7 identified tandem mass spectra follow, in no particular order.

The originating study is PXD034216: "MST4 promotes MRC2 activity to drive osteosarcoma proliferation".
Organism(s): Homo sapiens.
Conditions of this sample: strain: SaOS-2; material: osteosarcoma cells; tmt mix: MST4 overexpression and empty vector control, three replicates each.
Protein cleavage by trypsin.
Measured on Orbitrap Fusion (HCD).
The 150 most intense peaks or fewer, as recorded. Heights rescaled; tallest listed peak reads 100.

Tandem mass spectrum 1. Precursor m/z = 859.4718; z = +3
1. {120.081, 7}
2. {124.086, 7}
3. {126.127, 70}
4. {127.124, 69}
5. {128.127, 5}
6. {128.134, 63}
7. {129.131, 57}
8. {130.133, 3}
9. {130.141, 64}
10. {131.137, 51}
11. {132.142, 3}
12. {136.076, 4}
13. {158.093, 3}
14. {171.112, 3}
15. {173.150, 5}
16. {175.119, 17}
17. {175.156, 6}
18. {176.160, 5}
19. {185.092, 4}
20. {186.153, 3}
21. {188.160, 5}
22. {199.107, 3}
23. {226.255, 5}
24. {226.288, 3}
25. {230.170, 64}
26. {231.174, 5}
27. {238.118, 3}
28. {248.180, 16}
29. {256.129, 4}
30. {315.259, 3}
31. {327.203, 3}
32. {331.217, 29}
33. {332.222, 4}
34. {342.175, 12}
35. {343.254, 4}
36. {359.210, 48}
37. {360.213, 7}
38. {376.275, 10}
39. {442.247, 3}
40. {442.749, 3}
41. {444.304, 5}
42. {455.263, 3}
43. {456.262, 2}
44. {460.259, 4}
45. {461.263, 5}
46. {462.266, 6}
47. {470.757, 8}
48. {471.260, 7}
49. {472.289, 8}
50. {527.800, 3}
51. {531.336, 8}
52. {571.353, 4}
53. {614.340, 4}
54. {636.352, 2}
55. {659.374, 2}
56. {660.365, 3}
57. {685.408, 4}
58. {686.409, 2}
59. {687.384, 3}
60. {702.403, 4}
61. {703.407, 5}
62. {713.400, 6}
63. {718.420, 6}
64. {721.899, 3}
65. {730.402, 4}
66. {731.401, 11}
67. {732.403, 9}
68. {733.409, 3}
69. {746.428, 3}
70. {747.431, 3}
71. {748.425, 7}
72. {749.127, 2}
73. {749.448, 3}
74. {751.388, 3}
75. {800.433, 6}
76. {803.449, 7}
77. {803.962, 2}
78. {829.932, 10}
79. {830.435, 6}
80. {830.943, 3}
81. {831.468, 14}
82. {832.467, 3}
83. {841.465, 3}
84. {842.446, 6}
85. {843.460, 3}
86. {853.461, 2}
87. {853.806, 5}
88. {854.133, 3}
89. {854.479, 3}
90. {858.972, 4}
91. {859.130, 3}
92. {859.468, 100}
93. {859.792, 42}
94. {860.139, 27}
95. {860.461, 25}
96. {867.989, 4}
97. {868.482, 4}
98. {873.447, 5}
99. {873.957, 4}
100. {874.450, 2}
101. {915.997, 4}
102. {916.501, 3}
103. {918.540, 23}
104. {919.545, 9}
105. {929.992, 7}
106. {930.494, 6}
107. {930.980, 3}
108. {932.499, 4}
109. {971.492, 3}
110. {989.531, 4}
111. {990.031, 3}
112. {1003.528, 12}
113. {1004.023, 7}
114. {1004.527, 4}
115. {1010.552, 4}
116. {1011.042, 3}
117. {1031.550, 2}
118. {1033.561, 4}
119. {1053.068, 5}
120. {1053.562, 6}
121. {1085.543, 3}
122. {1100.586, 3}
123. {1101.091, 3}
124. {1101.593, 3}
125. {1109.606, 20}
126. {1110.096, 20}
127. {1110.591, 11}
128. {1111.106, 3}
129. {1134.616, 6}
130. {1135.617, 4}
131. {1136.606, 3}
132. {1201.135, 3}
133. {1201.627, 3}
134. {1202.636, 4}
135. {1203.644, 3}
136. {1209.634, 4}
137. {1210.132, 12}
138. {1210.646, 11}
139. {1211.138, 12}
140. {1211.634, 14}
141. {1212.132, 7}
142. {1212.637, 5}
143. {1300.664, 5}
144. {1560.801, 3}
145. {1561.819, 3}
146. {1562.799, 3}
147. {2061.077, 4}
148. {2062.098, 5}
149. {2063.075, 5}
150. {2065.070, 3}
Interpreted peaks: 859.468 parent³⁺, 126.127 reporter, 127.124 reporter, 230.170 intact tag, 130.141 reporter, 128.134 reporter, 129.131 reporter, 131.137 reporter, 359.210 b1, 331.217 a1, 918.540 y8, 1109.606 b16²⁺, 175.119 y1, 1003.528 b14²⁺, 342.175 y3-NH3, 829.932 b11²⁺, 919.545 y8 13C, 472.289 y4, 120.081 immonium F, 803.449 y12²⁺, 1004.023 b14²⁺ 13C, 360.213 b1 13C, 929.992 b13²⁺, 930.494 b13²⁺ 13C, 830.435 b11²⁺ 13C, 1134.616 y10, 842.446 b6, 1053.562 b15²⁺ 13C, 718.420 y6, 713.400 b5, 873.447 b12²⁺, 128.127 reporter, 231.174 intact tag 13C, 853.806 parent-NH3³⁺, 1053.068 b15²⁺, 685.408 a5, 256.129 int PTG, 1010.552 y16²⁺, 332.222 a1 13C, 867.989 y13²⁺, 1033.561 y9, 932.499 y14²⁺, 185.092 int PS, 1004.527 b14²⁺ 13C2, 614.340 b4, 1135.617 y10 13C, 702.403 int ENK[TMT6plex]T, 571.353 y5, 971.492 b7, 1101.593 b16-H2O²⁺ 13C2, 1101.091 b16-H2O²⁺ 13C, 830.943 b11²⁺ 13C2, 455.263 y4-NH3, 1100.586 b16-H2O²⁺, 238.118 int PTG-H2O, 1085.543 b8, 854.133 parent-NH3³⁺ 13C, 746.428 y11²⁺, 721.899 b9²⁺, 199.107 int PT, 158.093 y1-NH3, 132.142 reporter 13C, 130.133 reporter, 171.112 int PT-CO, 853.461 parent-H2O³⁺, 686.409 a5 13C
Peptide candidates:
  [TMT6plex]-EPTGVEENK[TMT6plex]TDSLFVLPSR | 0.95
Chemical formula: C108[13C]8H188N26[15N]2O37 | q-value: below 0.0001 | Protein's organism: Homo sapiens

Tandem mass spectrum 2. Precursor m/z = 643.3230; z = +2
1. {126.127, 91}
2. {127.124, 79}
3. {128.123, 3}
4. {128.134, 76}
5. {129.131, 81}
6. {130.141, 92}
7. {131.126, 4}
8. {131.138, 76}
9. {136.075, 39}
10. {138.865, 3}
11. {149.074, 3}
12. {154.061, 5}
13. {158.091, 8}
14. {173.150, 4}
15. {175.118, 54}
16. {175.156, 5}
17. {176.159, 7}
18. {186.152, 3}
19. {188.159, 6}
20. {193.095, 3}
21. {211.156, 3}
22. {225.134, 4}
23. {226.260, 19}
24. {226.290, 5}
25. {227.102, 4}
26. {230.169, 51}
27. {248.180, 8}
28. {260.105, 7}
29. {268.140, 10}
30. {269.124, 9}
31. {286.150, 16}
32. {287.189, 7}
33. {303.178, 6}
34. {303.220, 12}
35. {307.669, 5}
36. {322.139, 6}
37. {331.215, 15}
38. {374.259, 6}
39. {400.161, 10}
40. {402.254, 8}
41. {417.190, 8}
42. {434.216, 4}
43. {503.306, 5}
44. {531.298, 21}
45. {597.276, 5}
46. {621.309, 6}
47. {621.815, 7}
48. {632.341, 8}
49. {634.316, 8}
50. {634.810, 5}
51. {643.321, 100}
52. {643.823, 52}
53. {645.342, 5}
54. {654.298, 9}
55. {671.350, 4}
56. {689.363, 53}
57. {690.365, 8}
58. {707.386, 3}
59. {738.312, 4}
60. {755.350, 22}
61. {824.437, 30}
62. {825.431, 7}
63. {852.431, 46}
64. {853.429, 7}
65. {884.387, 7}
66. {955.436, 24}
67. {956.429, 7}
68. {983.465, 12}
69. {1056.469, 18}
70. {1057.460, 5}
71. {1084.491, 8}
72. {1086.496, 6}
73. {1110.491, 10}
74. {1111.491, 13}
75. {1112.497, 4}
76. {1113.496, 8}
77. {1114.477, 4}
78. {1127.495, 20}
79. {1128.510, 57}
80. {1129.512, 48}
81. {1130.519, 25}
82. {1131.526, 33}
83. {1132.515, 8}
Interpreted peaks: 643.321 parent²⁺, 130.141 reporter, 126.127 reporter, 129.131 reporter, 127.124 reporter, 128.134 reporter, 131.138 reporter, 175.118 y1, 689.363 b5, 643.823 parent²⁺ 13C, 230.169 intact tag, 852.431 b6, 136.075 immonium Y, 824.437 a6, 955.436 y8, 755.350 y6, 531.298 b3, 286.150 y2-NH3, 331.215 b1, 983.465 b7, 303.220 a1, 654.298 y5, 690.365 b5 13C, 402.254 b2, 634.316 parent-H2O²⁺, 158.091 y1-NH3, 632.341 b4, 417.190 y3-NH3, 260.105 int MQ, 853.429 b6 13C, 884.387 y7, 303.178 y2, 374.259 a2, 322.139 int TGY, 503.306 a3, 597.276 y4, 738.312 y6-NH3, 671.350 b5-H2O, 434.216 y3, 128.123 reporter
Peptide candidates:
  [TMT6plex]-TAETGYMQR | 0.99
Chemical formula: C51[13C]4H89N14[15N]O18S | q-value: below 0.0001 | Protein's organism: Homo sapiens

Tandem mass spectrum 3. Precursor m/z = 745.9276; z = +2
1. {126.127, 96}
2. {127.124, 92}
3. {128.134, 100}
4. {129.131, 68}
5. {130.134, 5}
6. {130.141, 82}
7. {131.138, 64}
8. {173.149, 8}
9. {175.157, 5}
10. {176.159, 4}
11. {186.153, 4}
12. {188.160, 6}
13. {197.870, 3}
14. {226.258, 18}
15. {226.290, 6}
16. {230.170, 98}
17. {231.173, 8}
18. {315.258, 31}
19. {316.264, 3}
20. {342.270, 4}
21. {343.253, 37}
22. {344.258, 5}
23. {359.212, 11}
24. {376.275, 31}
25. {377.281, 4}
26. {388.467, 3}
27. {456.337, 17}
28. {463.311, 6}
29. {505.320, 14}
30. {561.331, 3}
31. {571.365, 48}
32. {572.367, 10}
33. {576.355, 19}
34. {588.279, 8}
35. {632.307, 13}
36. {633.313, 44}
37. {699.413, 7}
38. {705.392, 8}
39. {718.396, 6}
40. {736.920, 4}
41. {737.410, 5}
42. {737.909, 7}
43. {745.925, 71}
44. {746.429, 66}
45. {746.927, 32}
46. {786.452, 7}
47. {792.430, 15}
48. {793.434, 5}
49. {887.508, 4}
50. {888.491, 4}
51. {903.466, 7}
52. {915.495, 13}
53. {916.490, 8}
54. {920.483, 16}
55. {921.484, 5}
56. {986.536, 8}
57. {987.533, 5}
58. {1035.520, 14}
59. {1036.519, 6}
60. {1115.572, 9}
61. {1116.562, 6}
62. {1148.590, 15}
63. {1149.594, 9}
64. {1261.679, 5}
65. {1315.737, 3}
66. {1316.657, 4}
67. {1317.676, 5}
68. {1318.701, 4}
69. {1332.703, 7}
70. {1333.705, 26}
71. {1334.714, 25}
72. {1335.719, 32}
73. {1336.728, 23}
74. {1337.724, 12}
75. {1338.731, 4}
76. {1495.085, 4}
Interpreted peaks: 128.134 reporter, 230.170 intact tag, 126.127 reporter, 127.124 reporter, 130.141 reporter, 745.925 parent²⁺, 129.131 reporter, 746.429 parent²⁺ 13C, 131.138 reporter, 571.365 b3, 343.253 b1, 746.927 parent²⁺ 13C2, 315.258 a1, 376.275 y1, 576.355 y3, 456.337 b2, 920.483 y6, 792.430 y5, 1148.590 y8, 1035.520 y7, 505.320 y2, 915.495 b6, 572.367 b3 13C, 1115.572 b8, 1149.594 y8 13C, 986.536 b7, 231.173 intact tag 13C, 705.392 y4, 737.909 parent-NH3²⁺ 13C, 786.452 b5, 699.413 b4, 903.466 y6-NH3, 1036.519 y7 13C, 921.484 y6 13C, 130.134 reporter, 344.258 b1 13C, 737.410 parent-NH3²⁺, 987.533 b7 13C, 793.434 y5 13C, 736.920 parent-H2O²⁺, 377.281 y1 13C, 316.264 a1 13C
Peptide candidates:
  [TMT6plex]-ILDQSEAEK[TMT6plex] | 0.99
Chemical formula: C59[13C]8H113N13[15N]2O22 | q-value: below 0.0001 | Protein's organism: Homo sapiens

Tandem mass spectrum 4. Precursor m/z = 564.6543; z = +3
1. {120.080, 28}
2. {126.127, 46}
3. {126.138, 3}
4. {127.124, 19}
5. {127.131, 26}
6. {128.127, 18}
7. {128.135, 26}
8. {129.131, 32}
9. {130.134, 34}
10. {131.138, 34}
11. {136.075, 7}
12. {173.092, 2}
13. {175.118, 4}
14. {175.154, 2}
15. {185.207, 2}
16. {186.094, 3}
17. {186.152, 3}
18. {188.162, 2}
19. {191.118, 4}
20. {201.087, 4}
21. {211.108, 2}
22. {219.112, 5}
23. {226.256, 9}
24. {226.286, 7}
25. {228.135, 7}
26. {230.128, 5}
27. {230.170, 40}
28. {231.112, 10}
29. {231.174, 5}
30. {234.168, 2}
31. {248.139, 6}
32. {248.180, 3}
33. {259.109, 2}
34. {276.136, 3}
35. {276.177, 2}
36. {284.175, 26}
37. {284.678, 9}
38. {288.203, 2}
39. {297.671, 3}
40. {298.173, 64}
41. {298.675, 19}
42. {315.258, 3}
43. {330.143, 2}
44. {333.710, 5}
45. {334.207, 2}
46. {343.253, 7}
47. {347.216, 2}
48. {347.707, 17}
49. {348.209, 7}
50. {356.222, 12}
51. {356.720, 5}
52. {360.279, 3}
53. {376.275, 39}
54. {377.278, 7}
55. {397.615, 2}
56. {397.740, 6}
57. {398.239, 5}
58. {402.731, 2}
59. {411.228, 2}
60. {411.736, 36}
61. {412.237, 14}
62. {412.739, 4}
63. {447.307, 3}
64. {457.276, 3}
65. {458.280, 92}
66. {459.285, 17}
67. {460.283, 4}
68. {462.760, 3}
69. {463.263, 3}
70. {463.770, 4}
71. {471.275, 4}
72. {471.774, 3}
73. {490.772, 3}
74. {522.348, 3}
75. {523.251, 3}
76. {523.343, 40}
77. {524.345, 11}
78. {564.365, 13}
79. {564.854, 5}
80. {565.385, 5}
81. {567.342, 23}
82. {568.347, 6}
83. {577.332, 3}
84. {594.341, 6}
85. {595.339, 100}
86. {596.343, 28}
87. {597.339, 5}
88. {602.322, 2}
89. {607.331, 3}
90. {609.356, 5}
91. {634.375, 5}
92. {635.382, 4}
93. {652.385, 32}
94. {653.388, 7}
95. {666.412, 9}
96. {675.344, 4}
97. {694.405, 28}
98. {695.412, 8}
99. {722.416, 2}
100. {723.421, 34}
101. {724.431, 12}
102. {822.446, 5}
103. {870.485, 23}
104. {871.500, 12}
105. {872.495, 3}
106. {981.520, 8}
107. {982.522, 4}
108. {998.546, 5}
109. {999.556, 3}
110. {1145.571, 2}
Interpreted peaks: 595.339 b3, 458.280 b2, 298.173 b3²⁺, 126.127 reporter, 523.343 y2, 230.170 intact tag, 376.275 y1, 411.736 b5²⁺, 723.421 y4, 130.134 reporter, 131.138 reporter, 129.131 reporter, 652.385 y3, 694.405 b4, 120.080 immonium F, 596.343 b3 13C, 127.131 reporter, 128.135 reporter, 567.342 a3, 870.485 y5, 298.675 b3²⁺ 13C, 127.124 reporter, 128.127 reporter, 459.285 b2 13C, 347.707 b4²⁺, 412.237 b5²⁺ 13C, 724.431 y4 13C, 524.345 y2 13C, 666.412 a4, 695.412 b4 13C, 981.520 y6-NH3, 377.278 y1 13C, 653.388 y3 13C, 343.253 b1, 228.135 int VQ, 348.209 b4²⁺ 13C, 568.347 a3 13C, 231.174 intact tag 13C, 998.546 y6, 219.112 int FA, 634.375 y3-H2O, 201.087 int AE, 191.118 int FA-CO, 412.739 b5²⁺ 13C2, 982.522 y6-NH3 13C, 490.772 y6-H2O²⁺, 577.332 b3-H2O, 999.556 y6 13C, 315.258 a1, 402.731 b5-H2O²⁺, 173.092 int AE-CO
Peptide candidates:
  [TMT6plex]-LDHVQFAEFK[TMT6plex] | 0.99
Chemical formula: C74[13C]8H124N16[15N]2O20 | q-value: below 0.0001 | Protein's organism: Homo sapiens

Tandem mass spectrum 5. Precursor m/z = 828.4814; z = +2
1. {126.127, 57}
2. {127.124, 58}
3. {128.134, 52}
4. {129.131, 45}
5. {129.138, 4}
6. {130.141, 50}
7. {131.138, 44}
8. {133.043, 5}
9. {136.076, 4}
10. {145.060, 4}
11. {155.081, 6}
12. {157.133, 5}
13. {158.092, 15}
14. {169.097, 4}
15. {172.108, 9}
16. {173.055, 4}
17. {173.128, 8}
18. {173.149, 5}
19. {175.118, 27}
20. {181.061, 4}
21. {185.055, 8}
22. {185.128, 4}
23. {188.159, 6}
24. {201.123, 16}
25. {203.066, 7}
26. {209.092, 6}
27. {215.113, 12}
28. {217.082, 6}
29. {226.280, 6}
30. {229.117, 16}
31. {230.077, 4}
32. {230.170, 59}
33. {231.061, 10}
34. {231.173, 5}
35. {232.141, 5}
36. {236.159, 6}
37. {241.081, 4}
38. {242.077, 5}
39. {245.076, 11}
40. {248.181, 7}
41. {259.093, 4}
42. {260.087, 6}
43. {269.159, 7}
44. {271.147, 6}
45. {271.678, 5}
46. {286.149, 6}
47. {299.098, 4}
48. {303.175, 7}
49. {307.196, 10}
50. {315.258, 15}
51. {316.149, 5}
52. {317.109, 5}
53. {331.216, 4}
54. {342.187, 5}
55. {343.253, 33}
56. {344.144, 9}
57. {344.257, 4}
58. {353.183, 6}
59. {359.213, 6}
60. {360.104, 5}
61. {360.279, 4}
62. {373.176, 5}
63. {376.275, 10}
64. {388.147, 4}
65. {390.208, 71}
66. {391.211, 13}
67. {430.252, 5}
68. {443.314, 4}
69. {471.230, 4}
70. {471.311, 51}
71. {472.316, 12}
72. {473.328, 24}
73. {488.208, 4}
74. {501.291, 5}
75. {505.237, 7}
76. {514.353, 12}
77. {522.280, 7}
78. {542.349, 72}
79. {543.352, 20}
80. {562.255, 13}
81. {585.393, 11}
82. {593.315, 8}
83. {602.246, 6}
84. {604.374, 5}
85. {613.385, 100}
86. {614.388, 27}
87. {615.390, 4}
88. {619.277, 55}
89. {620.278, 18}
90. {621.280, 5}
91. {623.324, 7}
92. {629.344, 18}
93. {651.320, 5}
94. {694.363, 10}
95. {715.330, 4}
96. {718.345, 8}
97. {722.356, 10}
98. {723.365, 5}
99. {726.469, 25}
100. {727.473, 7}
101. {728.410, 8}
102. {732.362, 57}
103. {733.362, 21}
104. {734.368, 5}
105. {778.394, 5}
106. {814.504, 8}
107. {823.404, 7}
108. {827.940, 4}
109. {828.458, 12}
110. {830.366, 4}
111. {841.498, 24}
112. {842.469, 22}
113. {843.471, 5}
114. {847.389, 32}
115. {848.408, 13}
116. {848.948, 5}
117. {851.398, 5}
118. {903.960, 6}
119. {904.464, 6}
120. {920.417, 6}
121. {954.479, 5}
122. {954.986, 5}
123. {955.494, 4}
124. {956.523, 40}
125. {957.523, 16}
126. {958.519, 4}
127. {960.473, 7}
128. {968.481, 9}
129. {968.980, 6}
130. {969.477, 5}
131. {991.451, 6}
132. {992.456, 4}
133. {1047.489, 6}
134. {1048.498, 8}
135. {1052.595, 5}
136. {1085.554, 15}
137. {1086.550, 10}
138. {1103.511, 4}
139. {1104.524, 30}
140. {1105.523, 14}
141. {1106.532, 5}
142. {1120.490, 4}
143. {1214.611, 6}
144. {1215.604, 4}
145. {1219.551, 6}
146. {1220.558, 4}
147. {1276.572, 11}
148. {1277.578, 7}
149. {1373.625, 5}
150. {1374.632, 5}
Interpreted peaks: 230.170 intact tag, 127.124 reporter, 126.127 reporter, 128.134 reporter, 130.141 reporter, 129.131 reporter, 131.138 reporter, 473.328 y2, 842.469 b6, 629.344 b4, 376.275 y1, 728.410 b5, 814.504 y5, 359.213 b1, 430.252 b2, 604.374 y3, 501.291 b3, 231.173 intact tag 13C, 843.471 b6 13C, 1052.595 b8, 129.138 reporter, 331.216 a1
Peptide candidates:
  [TMT6plex]-EAAQVNPIMPK[TMT6plex] | 0.90
Chemical formula: C68[13C]8H128N16[15N]2O20S | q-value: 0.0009 | Protein's organism: Homo sapiens

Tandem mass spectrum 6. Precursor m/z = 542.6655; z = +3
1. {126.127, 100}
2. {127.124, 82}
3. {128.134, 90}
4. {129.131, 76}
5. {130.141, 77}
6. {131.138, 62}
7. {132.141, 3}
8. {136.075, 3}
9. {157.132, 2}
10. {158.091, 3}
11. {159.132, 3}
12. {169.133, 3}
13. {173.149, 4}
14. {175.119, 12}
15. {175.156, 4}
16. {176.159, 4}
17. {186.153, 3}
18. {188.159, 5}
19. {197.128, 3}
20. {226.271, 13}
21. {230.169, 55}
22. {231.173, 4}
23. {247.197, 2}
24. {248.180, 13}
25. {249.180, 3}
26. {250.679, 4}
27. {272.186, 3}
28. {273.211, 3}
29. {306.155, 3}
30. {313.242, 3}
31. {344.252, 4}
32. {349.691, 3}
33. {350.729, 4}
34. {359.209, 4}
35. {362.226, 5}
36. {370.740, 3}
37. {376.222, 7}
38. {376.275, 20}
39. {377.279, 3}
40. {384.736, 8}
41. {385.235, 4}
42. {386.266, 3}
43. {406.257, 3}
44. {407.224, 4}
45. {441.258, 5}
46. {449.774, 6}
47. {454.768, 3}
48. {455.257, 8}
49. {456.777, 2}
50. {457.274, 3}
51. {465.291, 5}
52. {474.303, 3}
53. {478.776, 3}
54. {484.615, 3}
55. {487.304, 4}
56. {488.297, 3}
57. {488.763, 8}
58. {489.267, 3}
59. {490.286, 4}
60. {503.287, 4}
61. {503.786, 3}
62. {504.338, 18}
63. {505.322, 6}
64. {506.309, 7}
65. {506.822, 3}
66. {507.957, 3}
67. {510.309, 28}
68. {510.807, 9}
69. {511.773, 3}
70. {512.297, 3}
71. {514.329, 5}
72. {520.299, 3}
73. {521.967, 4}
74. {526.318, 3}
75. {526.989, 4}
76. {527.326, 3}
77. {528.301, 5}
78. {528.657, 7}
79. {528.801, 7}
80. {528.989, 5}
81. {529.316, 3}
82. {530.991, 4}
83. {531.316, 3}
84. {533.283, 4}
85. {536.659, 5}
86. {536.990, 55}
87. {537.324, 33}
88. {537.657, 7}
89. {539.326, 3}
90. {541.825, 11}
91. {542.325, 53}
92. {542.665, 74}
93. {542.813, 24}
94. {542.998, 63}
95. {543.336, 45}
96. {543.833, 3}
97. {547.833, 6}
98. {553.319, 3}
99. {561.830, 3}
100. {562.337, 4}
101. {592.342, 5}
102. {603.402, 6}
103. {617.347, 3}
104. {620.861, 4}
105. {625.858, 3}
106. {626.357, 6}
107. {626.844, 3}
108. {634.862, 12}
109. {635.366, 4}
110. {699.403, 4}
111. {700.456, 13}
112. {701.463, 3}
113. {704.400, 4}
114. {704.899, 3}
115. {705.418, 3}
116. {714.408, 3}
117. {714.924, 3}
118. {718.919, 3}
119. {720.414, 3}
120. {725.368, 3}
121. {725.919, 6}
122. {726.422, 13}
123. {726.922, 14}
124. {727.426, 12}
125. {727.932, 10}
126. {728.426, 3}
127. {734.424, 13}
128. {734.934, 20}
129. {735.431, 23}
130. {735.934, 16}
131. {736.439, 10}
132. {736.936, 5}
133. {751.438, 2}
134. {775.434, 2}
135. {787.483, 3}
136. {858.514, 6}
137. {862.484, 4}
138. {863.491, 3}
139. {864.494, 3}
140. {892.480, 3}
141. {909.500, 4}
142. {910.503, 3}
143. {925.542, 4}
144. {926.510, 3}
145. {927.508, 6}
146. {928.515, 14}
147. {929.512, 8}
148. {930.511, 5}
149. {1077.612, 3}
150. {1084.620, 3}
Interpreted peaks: 126.127 reporter, 128.134 reporter, 127.124 reporter, 130.141 reporter, 129.131 reporter, 542.665 parent³⁺, 542.998 parent³⁺ 13C, 131.138 reporter, 230.169 intact tag, 536.990 parent-NH3³⁺, 543.336 parent³⁺ 13C2, 537.324 parent-NH3³⁺ 13C, 376.275 y1, 504.338 y2, 700.456 y4, 455.257 b6-NH3²⁺, 384.736 b4²⁺, 537.657 parent-NH3³⁺ 13C2, 376.222 b4-NH3²⁺, 858.514 y6, 603.402 y3, 536.659 parent-H2O³⁺, 350.729 y4²⁺, 231.173 intact tag 13C, 487.304 y2-NH3, 385.235 b4²⁺ 13C, 503.287 b7-H2O²⁺, 909.500 b6-NH3, 620.861 y9²⁺, 561.830 b8²⁺, 787.483 y5, 132.141 reporter 13C, 625.858 b9²⁺, 512.297 b7²⁺, 386.266 b1, 701.463 y4 13C, 553.319 b8-NH3²⁺, 454.768 b6-H2O²⁺, 910.503 b6-NH3 13C, 503.786 b7-H2O²⁺ 13C, 377.279 y1 13C, 1084.620 y8, 617.347 b9-NH3²⁺, 751.438 b4-NH3
Peptide candidates:
  [TMT6plex]-RRPEASPVQK[TMT6plex] | 0.99
Chemical formula: C65[13C]8H126N20[15N]2O19 | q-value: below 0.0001 | Protein's organism: Homo sapiens

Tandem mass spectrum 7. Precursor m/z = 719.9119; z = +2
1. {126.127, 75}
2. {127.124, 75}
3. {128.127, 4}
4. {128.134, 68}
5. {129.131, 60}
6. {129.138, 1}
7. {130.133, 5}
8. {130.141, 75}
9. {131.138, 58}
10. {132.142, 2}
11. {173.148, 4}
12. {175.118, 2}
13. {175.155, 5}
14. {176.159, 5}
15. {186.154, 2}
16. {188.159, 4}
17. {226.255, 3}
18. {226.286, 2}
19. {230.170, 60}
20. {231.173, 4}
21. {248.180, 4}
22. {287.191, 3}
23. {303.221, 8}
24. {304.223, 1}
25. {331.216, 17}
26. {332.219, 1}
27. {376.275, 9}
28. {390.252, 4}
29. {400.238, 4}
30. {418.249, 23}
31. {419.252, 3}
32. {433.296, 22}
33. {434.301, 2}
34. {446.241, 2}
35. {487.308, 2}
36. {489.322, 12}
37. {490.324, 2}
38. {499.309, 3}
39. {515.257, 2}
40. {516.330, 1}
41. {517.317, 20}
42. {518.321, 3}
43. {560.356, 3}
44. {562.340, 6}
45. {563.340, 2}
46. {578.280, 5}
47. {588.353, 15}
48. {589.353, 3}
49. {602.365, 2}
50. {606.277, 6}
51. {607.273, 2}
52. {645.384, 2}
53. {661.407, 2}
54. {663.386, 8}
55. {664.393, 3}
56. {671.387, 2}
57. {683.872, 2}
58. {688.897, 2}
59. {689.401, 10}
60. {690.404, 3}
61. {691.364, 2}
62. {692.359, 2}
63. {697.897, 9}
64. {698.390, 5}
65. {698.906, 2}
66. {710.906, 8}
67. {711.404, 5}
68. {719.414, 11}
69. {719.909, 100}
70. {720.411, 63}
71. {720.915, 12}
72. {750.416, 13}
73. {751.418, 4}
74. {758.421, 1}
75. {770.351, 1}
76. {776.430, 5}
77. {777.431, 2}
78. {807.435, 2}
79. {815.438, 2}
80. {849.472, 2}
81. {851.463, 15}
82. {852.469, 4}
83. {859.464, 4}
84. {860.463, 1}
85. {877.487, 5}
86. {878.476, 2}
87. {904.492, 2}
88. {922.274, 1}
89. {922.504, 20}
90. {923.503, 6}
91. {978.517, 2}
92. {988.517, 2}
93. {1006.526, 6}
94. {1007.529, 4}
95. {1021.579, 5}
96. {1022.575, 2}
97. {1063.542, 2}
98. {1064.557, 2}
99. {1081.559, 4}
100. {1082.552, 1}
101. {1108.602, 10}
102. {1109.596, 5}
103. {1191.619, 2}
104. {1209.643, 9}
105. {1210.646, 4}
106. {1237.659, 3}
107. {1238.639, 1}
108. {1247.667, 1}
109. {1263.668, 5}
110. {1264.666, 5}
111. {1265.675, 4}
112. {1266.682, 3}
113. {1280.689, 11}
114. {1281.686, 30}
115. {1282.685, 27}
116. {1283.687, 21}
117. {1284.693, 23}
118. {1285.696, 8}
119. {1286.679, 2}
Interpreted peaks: 719.909 parent²⁺, 127.124 reporter, 130.141 reporter, 126.127 reporter, 128.134 reporter, 720.411 parent²⁺ 13C, 129.131 reporter, 230.170 intact tag, 131.138 reporter, 418.249 b2, 433.296 y2, 922.504 y7, 517.317 b3, 331.216 b1, 588.353 b4, 851.463 y6, 750.416 y5, 489.322 a3, 720.915 parent²⁺ 13C2, 1108.602 y9, 689.401 b5, 376.275 y1, 303.221 a1, 710.906 parent-H2O²⁺, 663.386 y4, 923.503 y7 13C, 562.340 y3, 1006.526 b8, 877.487 b7, 1021.579 y8, 776.430 b6, 1109.596 y9 13C, 711.404 parent-H2O²⁺ 13C, 130.133 reporter, 390.252 a2, 852.469 y6 13C, 751.418 y5 13C, 128.127 reporter, 859.464 b7-H2O, 400.238 b2-H2O, 1007.529 b8 13C, 231.173 intact tag 13C, 518.321 b3 13C, 664.393 y4 13C, 419.252 b2 13C, 589.353 b4 13C, 690.404 b5 13C, 560.356 a4, 499.309 b3-H2O, 777.431 b6 13C, 434.301 y2 13C, 1022.575 y8 13C, 988.517 b8-H2O, 1063.542 b9, 563.340 y3 13C, 661.407 a5, 132.142 reporter 13C, 671.387 b5-H2O, 490.324 a3 13C, 904.492 y7-H2O, 758.421 b6-H2O, 332.219 b1 13C, 860.463 b7-H2O 13C, 304.223 a1 13C, 129.138 reporter
Peptide candidates:
  [TMT6plex]-TSVATSTEGK[TMT6plex] | 0.99
Chemical formula: C55[13C]8H109N13[15N]2O22 | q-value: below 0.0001 | Protein's organism: Homo sapiens